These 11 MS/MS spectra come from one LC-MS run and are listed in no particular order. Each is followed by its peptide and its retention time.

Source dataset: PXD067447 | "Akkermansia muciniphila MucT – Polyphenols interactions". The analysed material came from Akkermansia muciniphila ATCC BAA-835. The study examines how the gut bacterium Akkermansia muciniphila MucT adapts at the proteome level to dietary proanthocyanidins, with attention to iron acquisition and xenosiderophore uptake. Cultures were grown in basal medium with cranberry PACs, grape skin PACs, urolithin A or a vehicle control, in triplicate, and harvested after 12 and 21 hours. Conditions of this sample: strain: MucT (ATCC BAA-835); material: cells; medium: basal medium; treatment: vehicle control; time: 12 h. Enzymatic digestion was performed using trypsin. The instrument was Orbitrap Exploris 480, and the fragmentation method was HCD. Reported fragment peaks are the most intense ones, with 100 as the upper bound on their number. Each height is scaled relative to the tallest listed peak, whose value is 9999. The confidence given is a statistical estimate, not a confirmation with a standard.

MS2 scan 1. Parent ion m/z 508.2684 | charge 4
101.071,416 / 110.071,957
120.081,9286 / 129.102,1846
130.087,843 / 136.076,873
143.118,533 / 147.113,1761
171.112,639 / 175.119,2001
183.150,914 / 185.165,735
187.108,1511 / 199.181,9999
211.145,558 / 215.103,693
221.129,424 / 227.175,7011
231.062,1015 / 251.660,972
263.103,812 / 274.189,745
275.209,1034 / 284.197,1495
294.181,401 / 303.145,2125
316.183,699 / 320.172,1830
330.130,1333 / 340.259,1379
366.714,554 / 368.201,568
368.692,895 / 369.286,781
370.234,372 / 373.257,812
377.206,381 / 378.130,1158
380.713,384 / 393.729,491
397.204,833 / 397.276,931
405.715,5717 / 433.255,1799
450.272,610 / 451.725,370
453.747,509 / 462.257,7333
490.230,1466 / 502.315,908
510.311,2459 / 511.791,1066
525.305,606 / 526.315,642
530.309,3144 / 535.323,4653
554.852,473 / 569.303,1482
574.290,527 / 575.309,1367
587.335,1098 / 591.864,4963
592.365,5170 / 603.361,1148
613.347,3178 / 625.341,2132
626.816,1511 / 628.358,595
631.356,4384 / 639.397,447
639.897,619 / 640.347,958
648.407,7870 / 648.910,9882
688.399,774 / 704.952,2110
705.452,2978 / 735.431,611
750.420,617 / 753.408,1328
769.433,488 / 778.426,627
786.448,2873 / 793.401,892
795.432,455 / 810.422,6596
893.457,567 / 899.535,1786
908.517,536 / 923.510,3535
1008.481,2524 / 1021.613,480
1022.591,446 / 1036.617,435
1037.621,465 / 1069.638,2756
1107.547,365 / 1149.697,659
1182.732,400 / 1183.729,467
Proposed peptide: YRPLTFDDVLGQDHVVR (0.99)
Annotation: 101.071 -> immonium Q | 110.071 -> immonium H | 120.081 -> immonium F | 136.076 -> immonium Y | 143.118 -> internal LG-CO | 171.112 -> internal LG | 175.119 -> y1 | 183.150 -> internal PL-CO | 187.108 -> internal DV-CO | 211.145 -> internal PL | 215.103 -> internal DV | 231.062 -> internal DD | 263.103 -> internal FD | 274.189 -> y2 | 303.145 -> b2-NH3 | 316.183 -> b5++ | 320.172 -> b2 | 330.130 -> internal DDV | 368.201 -> y6-H2O++ | 368.692 -> y6-NH3++ | 373.257 -> y3 | 377.206 -> y6++ | 378.130 -> internal FDD | 380.713 -> b6-H2O++ | 397.204 -> y7-NH3++ | 405.715 -> y7++ | 453.747 -> y8-NH3++ | 462.257 -> y8++ | 502.315 -> a4 | 510.311 -> y4 | 511.791 -> y9++ | 530.309 -> b4 | 569.303 -> y10++ | 574.290 -> internal PLTFD | 603.361 -> a5 | 613.347 -> b5-H2O | 625.341 -> y5 | 626.816 -> y11++ | 631.356 -> b5 | 753.408 -> y6 | 778.426 -> b6 | 793.401 -> y7-NH3 | 810.422 -> y7 | 893.457 -> b7 | 923.510 -> y8 | 1008.481 -> b8 | 1107.547 -> b9
Further peaks fit a co-eluting peptide: ILLLGILPREEKK [z=3] - 147.113 -> y1 | 227.175 -> b2 | 275.209 -> y2 | 340.259 -> b3 | 786.448 -> y6 | 899.535 -> y7 | 1069.638 -> y9
tR = 31.3 min

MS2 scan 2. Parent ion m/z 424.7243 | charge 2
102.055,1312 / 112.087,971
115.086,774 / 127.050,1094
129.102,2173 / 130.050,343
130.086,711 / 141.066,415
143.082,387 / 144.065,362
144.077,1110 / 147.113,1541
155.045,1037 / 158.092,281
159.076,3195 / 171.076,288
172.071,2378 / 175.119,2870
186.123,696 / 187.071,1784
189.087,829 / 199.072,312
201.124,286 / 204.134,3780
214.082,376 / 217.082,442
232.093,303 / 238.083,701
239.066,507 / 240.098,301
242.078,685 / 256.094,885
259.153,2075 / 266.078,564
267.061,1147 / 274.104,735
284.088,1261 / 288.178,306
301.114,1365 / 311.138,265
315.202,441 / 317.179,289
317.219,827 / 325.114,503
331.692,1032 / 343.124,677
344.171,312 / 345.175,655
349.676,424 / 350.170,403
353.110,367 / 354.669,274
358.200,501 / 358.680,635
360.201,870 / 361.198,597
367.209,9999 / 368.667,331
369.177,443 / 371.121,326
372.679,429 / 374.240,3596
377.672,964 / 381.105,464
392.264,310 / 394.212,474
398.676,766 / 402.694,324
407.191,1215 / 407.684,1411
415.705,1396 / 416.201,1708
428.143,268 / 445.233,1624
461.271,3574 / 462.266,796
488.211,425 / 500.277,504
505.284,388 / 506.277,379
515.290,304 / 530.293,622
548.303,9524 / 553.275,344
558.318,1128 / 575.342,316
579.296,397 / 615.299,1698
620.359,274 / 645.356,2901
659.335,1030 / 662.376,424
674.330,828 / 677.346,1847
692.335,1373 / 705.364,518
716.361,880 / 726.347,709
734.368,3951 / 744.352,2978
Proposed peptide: DASLMRR (0.95)
Annotation: 112.087 -> immonium R-NH3 | 158.092 -> y1-NH3 | 159.076 -> a2 | 175.119 -> y1 | 187.071 -> b2 | 256.094 -> b3-H2O | 274.104 -> b3 | 288.178 -> y4++ | 331.692 -> y5++ | 358.200 -> y6-H2O++ | 367.209 -> y6++ | 369.177 -> b4-H2O | 445.233 -> y3-NH3 | 462.266 -> y3 | 558.318 -> y4-NH3 | 575.342 -> y4 | 645.356 -> y5-NH3 | 662.376 -> y5 | 674.330 -> b6
tR = 10.0 min

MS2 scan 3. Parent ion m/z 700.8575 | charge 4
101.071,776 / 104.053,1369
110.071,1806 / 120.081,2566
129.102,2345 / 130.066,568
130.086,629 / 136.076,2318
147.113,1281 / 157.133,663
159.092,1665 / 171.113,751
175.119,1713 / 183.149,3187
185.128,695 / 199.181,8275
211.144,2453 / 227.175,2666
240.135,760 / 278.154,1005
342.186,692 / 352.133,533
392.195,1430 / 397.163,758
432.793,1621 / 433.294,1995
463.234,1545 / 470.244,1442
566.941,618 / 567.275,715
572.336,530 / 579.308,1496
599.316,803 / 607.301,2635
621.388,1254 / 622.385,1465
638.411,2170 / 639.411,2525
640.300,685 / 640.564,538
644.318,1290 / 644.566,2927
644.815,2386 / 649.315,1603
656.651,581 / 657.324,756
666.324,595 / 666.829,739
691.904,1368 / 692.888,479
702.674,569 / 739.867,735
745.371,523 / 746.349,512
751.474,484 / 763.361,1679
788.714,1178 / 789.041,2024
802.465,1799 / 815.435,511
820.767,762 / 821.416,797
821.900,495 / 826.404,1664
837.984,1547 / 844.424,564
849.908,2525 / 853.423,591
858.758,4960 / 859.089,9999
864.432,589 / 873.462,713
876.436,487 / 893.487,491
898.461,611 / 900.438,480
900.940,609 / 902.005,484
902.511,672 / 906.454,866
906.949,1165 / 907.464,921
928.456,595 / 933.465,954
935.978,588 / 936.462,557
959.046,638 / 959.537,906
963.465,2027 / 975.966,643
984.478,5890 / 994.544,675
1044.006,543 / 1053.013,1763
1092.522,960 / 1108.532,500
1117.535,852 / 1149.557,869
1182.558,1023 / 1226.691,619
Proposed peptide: LLPLMQHPALDRGDFYGLNWANMK (0.99)
Annotation: 101.071 -> immonium Q | 104.053 -> immonium M | 110.071 -> immonium H | 120.081 -> immonium F | 129.102 -> y1-H2O | 130.086 -> y1-NH3 | 136.076 -> immonium Y | 147.113 -> y1 | 159.092 -> immonium W | 199.181 -> a2 | 227.175 -> b2 | 278.154 -> y2 | 342.186 -> internal PLM | 392.195 -> y3 | 463.234 -> y4 | 470.244 -> internal PLMQ | 607.301 -> internal PLMQH | 644.318 -> y22++++ | 644.566 -> y22++++ 13C | 644.815 -> y22++++ 13C2 | 649.315 -> y5 | 656.651 -> y17+++ | 763.361 -> y6 | 788.714 -> y20+++ | 826.404 -> y21+++ | 844.424 -> b15-NH3++ | 858.758 -> y22+++ | 859.089 -> y22+++ 13C | 876.436 -> y7 | 900.438 -> y15++ | 900.940 -> y15++ 13C | 933.465 -> y8 | 975.966 -> y17-NH3++ | 984.478 -> y17++ | 1044.006 -> y18-H2O++ | 1053.013 -> y18++ | 1108.532 -> y19-NH3++ | 1182.558 -> y20++
tR = 41.1 min

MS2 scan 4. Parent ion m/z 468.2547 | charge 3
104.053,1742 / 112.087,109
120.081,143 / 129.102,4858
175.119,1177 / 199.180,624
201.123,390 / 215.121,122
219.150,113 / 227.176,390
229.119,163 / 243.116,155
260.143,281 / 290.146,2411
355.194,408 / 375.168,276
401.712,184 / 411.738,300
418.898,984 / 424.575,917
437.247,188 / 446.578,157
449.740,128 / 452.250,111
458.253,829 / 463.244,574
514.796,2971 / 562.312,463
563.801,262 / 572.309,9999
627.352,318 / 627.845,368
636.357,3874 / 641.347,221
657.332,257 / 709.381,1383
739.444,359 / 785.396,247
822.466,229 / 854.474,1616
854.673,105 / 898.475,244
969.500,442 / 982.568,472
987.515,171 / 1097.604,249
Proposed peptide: MKDILQLRDDR (0.99)
Annotation: 104.053 -> immonium M | 112.087 -> immonium R-NH3 | 175.119 -> y1 | 201.123 -> internal DI-CO | 229.119 -> internal DI | 243.116 -> b2-NH3 | 260.143 -> b2 | 290.146 -> y2 | 375.168 -> b3 | 401.712 -> y6++ | 424.575 -> y10+++ | 449.740 -> y7-NH3++ | 458.253 -> y7++ | 514.796 -> y8++ | 563.801 -> y9-NH3++ | 572.309 -> y9++ | 627.352 -> y10-H2O++ | 627.845 -> y10-NH3++ | 636.357 -> y10++ | 657.332 -> y5-NH3 | 785.396 -> y6-NH3 | 898.475 -> y7-NH3
Further peaks fit a co-eluting peptide: ILFVGCKR [z=2] - 227.176 -> b2 | 463.244 -> y4 | 562.312 -> y5 | 709.381 -> y6 | 822.466 -> y7
tR = 21.3 min

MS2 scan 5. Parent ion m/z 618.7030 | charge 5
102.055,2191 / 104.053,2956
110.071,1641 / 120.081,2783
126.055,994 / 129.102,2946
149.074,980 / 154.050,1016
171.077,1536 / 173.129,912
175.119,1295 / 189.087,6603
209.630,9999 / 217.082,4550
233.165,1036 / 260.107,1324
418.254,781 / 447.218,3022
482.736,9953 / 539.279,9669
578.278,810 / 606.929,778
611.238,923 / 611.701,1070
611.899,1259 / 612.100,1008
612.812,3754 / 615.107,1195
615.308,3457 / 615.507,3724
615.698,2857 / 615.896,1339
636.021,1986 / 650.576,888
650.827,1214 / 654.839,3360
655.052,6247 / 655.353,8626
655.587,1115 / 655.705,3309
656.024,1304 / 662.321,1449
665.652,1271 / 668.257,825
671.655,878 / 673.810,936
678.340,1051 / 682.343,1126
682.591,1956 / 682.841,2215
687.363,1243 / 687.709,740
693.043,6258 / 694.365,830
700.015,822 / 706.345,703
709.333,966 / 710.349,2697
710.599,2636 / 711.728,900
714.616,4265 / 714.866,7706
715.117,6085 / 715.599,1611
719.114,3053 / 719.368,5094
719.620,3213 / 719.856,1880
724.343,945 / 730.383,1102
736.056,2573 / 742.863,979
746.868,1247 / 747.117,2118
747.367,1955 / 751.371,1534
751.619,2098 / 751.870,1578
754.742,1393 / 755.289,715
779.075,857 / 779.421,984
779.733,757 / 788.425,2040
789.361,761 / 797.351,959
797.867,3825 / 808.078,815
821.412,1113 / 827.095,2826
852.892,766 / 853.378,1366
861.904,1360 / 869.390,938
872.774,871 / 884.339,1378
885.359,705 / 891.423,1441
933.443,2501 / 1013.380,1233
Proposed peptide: SEEQHGSEENGGIRINKFLASCGIDSRR (0.99)
Annotation: 102.055 -> immonium E | 110.071 -> immonium H | 120.081 -> immonium F | 175.119 -> y1 | 189.087 -> a2 | 209.630 -> y3++ | 217.082 -> b2 | 418.254 -> y3 | 447.218 -> y8++ | 482.736 -> y9++ | 539.279 -> y10++ | 611.238 -> b5 | 612.812 -> y11++ | 615.107 -> precursor-H2O^5 | 615.308 -> precursor-H2O^5 13C | 615.507 -> precursor-H2O^5 13C2 | 636.021 -> y17+++ | 671.655 -> b18+++ | 693.043 -> y19+++ | 736.056 -> y20+++ | 755.289 -> b7 | 779.075 -> y21+++ | 789.361 -> y7-NH3 | 808.078 -> y22+++ | 827.095 -> y23+++ | 869.390 -> b16++ | 872.774 -> y24+++ | 884.339 -> b8 | 891.423 -> b25+++ | 933.443 -> b17++ | 1013.380 -> b9
tR = 28.9 min

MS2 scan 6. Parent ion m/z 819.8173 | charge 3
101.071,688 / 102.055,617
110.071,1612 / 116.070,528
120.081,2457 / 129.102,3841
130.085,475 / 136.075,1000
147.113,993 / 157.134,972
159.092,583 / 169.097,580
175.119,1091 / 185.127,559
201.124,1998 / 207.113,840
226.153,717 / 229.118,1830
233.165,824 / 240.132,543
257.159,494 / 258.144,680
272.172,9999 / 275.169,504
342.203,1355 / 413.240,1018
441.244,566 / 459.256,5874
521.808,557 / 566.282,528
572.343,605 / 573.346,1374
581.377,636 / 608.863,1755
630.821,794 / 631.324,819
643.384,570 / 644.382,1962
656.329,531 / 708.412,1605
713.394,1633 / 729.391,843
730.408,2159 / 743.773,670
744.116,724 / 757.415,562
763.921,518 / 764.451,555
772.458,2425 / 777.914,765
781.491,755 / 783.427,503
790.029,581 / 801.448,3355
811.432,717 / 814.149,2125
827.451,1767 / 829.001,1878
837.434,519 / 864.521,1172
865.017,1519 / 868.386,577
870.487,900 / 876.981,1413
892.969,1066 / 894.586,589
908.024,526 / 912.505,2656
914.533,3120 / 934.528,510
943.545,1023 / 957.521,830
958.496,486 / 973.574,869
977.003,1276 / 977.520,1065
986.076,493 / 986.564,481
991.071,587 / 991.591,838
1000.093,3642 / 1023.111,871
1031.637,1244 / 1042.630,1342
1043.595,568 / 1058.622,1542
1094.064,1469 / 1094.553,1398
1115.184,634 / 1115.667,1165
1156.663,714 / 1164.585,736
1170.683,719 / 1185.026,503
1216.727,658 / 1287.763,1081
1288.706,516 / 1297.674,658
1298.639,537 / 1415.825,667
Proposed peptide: DLLAVLRLHNAAQKLASALPSQK (0.99)
Annotation: 101.071 -> immonium Q | 110.071 -> immonium H | 129.102 -> y1-H2O | 130.085 -> y1-NH3 | 147.113 -> y1 | 157.134 -> internal LA-CO | 185.127 -> internal LA | 201.124 -> a2 | 229.118 -> b2 | 258.144 -> y2-NH3 | 275.169 -> y2 | 342.203 -> b3 | 413.240 -> b4 | 441.244 -> y4-H2O | 459.256 -> y4 | 521.808 -> y10++ | 572.343 -> y5 | 573.346 -> b10++ | 608.863 -> b11++ | 643.384 -> y6 | 644.382 -> b12++ | 708.412 -> b13++ | 713.394 -> y7-NH3 | 730.408 -> y7 | 772.458 -> b14++ | 781.491 -> b7 | 783.427 -> y8-H2O | 801.448 -> y8 | 814.149 -> precursor-NH3+++ | 829.001 -> b15++ | 864.521 -> b16++ | 865.017 -> b16++ 13C | 894.586 -> b8 | 908.024 -> b17++ | 914.533 -> y9 | 943.545 -> b18++ | 973.574 -> y18++ | 991.591 -> b19-NH3++ | 1000.093 -> b19++ | 1023.111 -> y19++ | 1031.637 -> b9 | 1042.630 -> y10 | 1058.622 -> y20++ | 1115.184 -> y21++ | 1170.683 -> y11 | 1216.727 -> b11 | 1287.763 -> b12 | 1415.825 -> b13
tR = 39.1 min

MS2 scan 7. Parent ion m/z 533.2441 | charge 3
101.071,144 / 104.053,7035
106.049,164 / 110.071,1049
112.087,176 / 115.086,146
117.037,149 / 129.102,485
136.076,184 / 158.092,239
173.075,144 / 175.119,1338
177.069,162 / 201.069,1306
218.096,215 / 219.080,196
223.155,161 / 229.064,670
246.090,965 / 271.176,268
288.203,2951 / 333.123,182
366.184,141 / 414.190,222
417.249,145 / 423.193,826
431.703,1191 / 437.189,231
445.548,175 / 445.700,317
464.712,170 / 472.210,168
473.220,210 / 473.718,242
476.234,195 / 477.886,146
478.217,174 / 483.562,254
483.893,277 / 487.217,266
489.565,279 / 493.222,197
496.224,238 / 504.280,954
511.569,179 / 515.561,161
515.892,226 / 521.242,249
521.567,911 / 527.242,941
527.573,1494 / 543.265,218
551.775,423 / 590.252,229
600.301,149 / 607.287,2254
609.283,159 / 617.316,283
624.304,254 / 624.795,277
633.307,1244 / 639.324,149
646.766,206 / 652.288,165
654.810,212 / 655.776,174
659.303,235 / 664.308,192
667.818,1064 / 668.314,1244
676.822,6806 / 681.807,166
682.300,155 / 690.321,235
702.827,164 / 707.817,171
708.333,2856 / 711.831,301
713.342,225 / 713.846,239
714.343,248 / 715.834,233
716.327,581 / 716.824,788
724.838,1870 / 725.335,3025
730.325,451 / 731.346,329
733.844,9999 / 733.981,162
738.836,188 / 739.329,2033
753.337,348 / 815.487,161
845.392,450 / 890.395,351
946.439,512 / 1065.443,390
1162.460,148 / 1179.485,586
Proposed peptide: MNSYRTHTCSELR (0.99)
Annotation: 104.053 -> immonium M | 110.071 -> immonium H | 112.087 -> immonium R-NH3 | 136.076 -> immonium Y | 158.092 -> y1-NH3 | 175.119 -> y1 | 218.096 -> a2 | 229.064 -> b2-NH3 | 246.090 -> b2 | 271.176 -> y2-NH3 | 288.203 -> y2 | 333.123 -> b3 | 417.249 -> y3 | 437.189 -> b7-NH3++ | 445.700 -> b7++ | 487.217 -> b8-H2O++ | 489.565 -> y12+++ | 496.224 -> b8++ | 504.280 -> y4 | 527.242 -> precursor-H2O+++ | 527.573 -> precursor-NH3+++ | 543.265 -> y9-NH3++ | 551.775 -> y9++ | 607.287 -> y5 | 624.304 -> y10-H2O++ | 624.795 -> y10-NH3++ | 633.307 -> y10++ | 646.766 -> b11-H2O++ | 652.288 -> b5 | 667.818 -> y11-H2O++ | 668.314 -> y11-NH3++ | 676.822 -> y11++ | 690.321 -> y6-H2O | 708.333 -> y6 | 724.838 -> y12-H2O++ | 725.335 -> y12-NH3++ | 733.844 -> y12++ | 753.337 -> b6 | 845.392 -> y7 | 890.395 -> b7 | 946.439 -> y8
tR = 10.6 min

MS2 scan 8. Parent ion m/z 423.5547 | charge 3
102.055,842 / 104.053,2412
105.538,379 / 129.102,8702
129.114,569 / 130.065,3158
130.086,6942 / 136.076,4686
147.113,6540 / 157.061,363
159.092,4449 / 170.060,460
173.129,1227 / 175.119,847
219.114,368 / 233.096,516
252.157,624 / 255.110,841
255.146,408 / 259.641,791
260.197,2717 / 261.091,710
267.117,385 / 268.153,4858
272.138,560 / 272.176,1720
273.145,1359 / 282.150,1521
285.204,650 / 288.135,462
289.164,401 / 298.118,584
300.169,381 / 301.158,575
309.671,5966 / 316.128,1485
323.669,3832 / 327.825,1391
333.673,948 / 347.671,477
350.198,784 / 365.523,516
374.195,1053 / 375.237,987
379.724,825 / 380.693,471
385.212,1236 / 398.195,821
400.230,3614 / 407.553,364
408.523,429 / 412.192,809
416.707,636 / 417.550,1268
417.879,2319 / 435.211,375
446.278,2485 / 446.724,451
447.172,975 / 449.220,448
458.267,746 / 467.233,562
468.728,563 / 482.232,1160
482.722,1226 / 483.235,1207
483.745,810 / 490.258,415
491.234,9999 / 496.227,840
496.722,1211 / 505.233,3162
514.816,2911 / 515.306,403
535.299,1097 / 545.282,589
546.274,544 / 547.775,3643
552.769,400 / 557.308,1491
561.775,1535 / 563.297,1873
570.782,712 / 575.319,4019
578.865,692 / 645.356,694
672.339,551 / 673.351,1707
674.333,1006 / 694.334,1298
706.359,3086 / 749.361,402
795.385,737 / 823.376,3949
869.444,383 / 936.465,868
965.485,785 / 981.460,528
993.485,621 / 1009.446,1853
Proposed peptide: DRKYMEWLK (0.99)
Annotation: 102.055 -> immonium E | 104.053 -> immonium M | 129.102 -> y1-H2O | 129.114 -> immonium R | 130.086 -> y1-NH3 | 136.076 -> immonium Y | 147.113 -> y1 | 159.092 -> immonium W | 233.096 -> internal ME-CO | 255.110 -> b2-NH3 | 260.197 -> y2 | 261.091 -> internal ME | 272.138 -> b2 | 272.176 -> internal WL-CO | 273.145 -> b4-H2O++ | 282.150 -> b4++ | 285.204 -> internal RK | 288.135 -> internal EW-CO | 298.118 -> internal EW-H2O | 300.169 -> internal WL | 316.128 -> internal EW | 347.671 -> b5++ | 385.212 -> y8+++ | 400.230 -> b3 | 412.192 -> b6++ | 417.550 -> precursor-H2O+++ | 417.879 -> precursor-NH3+++ | 435.211 -> y6++ | 446.278 -> y3 | 447.172 -> internal MEW | 490.258 -> y7-H2O++ | 496.227 -> b7-H2O++ | 496.722 -> b7-NH3++ | 505.233 -> b7++ | 535.299 -> a4 | 545.282 -> b4-H2O | 546.274 -> b4-NH3 | 552.769 -> b8-H2O++ | 557.308 -> y4-H2O | 561.775 -> b8++ | 563.297 -> b4 | 575.319 -> y4 | 694.334 -> b5 | 706.359 -> y5 | 795.385 -> a6 | 823.376 -> b6 | 981.460 -> a7 | 1009.446 -> b7
tR = 25.3 min

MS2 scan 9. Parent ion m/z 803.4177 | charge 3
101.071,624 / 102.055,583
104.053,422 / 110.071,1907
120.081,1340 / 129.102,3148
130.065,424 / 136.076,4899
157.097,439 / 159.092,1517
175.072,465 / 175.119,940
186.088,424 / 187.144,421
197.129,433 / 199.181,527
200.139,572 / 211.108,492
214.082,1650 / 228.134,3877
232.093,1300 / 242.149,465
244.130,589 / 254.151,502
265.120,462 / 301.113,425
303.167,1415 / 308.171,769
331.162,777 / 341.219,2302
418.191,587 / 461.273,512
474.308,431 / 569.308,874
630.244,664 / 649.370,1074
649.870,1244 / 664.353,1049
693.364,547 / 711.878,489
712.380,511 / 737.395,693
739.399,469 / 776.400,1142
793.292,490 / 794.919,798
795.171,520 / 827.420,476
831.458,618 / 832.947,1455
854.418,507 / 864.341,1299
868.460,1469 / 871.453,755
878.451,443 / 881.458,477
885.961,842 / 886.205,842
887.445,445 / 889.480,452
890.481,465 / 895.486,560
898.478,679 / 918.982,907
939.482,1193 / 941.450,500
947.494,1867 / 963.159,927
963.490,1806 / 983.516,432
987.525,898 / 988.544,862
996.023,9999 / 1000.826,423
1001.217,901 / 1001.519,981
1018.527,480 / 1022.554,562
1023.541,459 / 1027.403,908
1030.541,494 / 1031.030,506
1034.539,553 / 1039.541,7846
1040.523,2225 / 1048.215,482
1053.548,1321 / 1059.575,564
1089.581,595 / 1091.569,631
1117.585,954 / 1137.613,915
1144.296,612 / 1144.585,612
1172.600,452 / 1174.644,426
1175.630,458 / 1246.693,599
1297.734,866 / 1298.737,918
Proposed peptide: SSGVSPGTAIEVADLFYNTPARR (0.90)
Annotation: 102.055 -> immonium E | 120.081 -> immonium F | 129.102 -> internal GV-CO | 136.076 -> immonium Y | 157.097 -> internal GV | 175.072 -> b2 | 175.119 -> y1 | 214.082 -> b3-H2O | 232.093 -> b3 | 244.130 -> internal SGV | 303.167 -> a4 | 331.162 -> b4 | 418.191 -> b5 | 569.308 -> y9++ | 711.878 -> y12++ | 712.380 -> y12++ 13C | 776.400 -> y13++ | 832.947 -> y14++ | 868.460 -> y15++ | 918.982 -> y16++ | 947.494 -> y17++ | 996.023 -> y18++ | 1030.541 -> y19-H2O++ | 1031.030 -> y19-NH3++ | 1039.541 -> y19++ | 1117.585 -> y21++ | 1137.613 -> y9
Further peaks fit a co-eluting peptide: LNLIQGTLGTLAGFPTRVAGEKLGNGNYHEWIEGKEK [z=5] - 228.134 -> b2 | 341.219 -> b3 | 461.273 -> y4 | 889.480 -> y7 | 1018.527 -> y8
tR = 41.9 min

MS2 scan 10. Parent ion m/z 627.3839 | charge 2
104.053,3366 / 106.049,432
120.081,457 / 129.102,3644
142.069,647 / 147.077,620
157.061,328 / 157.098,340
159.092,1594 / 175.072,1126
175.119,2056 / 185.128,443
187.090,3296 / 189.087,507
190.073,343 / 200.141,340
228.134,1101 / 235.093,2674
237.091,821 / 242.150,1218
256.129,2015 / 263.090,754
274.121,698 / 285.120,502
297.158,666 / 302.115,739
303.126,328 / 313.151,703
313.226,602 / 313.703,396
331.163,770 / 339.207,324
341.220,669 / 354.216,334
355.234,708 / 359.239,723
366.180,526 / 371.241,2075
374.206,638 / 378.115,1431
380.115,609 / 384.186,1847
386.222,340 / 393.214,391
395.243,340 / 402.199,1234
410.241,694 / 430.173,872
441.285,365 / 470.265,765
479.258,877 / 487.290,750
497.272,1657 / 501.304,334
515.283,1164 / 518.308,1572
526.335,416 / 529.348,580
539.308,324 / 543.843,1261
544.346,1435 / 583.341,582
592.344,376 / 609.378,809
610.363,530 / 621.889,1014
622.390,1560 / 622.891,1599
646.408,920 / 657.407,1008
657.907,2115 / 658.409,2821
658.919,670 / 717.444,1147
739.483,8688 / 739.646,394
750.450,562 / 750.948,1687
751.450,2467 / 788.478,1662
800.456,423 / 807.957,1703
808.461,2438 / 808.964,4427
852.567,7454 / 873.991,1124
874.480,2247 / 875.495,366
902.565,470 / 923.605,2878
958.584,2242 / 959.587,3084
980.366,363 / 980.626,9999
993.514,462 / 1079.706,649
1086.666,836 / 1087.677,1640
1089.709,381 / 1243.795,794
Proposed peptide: SSVGALLPGIAIR (0.99)
Annotation: 147.077 -> a2 | 157.061 -> b2-H2O | 175.072 -> b2 | 175.119 -> y1 | 228.134 -> internal VGA | 242.150 -> internal GAL | 256.129 -> b3-H2O | 313.151 -> b4-H2O | 313.703 -> y6++ | 331.163 -> b4 | 341.220 -> internal VGAL | 355.234 -> internal GALL | 359.239 -> y3 | 374.206 -> a5 | 384.186 -> b5-H2O | 402.199 -> b5 | 487.290 -> a6 | 497.272 -> b6-H2O | 515.283 -> b6 | 529.348 -> y5 | 609.378 -> y6-NH3 | 610.363 -> b7-H2O | 739.483 -> y7 | 852.567 -> y8 | 923.605 -> y9 | 980.626 -> y10
Further peaks fit a co-eluting peptide: MMDWAGVKGLAAKFPVR [z=3] - 263.090 -> b2 | 371.241 -> y3 | 378.115 -> b3 | 518.308 -> y4 | 646.408 -> y5 | 717.444 -> y6 | 788.478 -> y7 | 958.584 -> y9
tR = 36.1 min

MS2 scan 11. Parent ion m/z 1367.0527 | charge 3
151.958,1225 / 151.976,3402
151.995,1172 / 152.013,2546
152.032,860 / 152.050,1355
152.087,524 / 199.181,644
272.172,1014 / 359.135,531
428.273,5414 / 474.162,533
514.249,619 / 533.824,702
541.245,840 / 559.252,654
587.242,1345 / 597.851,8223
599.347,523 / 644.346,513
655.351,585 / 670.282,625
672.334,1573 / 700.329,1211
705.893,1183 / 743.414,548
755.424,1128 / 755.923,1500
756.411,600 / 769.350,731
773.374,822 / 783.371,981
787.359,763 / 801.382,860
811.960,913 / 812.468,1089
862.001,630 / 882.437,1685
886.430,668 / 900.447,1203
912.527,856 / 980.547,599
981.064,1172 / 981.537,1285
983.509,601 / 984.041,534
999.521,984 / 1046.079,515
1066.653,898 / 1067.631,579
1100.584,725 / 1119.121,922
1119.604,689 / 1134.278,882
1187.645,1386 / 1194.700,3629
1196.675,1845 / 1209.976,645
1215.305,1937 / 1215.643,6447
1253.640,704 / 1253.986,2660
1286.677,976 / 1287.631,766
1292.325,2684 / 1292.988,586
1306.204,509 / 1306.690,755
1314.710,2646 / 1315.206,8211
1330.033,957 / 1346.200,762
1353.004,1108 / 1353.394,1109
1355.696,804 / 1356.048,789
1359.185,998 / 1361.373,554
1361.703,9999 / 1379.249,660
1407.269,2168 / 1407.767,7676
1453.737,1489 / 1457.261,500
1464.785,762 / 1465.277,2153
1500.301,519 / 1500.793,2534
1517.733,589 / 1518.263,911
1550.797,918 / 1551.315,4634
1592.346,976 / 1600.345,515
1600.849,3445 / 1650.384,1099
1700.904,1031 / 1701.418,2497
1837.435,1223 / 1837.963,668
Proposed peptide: ILDDGWTVVTADGKPSAHFEHTVIVTDGAPLIVTDRPR (0.99)
Annotation: 199.181 -> a2 | 272.172 -> y2 | 359.135 -> internal DGW | 428.273 -> y3 | 474.162 -> internal DDGW | 514.249 -> b5 | 533.824 -> y9++ | 597.851 -> y11++ | 644.346 -> y5 | 672.334 -> a6 | 700.329 -> b6 | 705.893 -> y13++ | 743.414 -> y6 | 755.424 -> y14++ | 755.923 -> y14++ 13C | 783.371 -> b7-H2O | 801.382 -> b7 | 811.960 -> y15++ | 812.468 -> y15++ 13C | 882.437 -> b8-H2O | 900.447 -> b8 | 980.547 -> y18++ | 999.521 -> b9 | 1066.653 -> y9 | 1100.584 -> b10 | 1194.700 -> y11 | 1306.204 -> y24-NH3++ | 1314.710 -> y24++ | 1361.373 -> precursor-NH3+++ | 1407.269 -> y26++ | 1453.737 -> b14-H2O | 1464.785 -> y27++ | 1465.277 -> y27++ 13C | 1500.301 -> y28++ | 1550.797 -> y29++ | 1600.345 -> y30++
tR = 33.9 min